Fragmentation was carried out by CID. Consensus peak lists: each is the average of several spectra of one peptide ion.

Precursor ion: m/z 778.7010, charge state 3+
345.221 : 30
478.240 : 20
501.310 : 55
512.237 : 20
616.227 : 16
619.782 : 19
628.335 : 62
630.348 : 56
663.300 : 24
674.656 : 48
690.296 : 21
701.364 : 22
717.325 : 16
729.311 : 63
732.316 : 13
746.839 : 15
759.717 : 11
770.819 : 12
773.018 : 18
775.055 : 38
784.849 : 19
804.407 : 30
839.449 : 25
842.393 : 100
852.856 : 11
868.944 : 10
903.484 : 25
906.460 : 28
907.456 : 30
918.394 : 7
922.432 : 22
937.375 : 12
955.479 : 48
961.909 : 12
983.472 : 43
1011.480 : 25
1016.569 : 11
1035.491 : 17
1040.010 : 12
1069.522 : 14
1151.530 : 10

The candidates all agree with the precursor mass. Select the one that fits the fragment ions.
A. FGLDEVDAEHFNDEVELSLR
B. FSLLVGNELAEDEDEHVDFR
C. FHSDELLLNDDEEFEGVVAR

C; FHSDELLLNDDEEFEGVVAR.

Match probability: 0.99
Annotation:
345.221	y3
501.310	y5
630.348	y6
906.460	y8
1035.491	y9
690.296	y12++
746.839	y13++
616.227	b5
729.311	b6
842.393	b7
955.479	b8
478.240	b8++
1069.522	b9
852.856	b14++
770.819	b13-NH3++
937.375	b16-NH3++
773.018	precursor-NH3+++
907.456	y8 isotope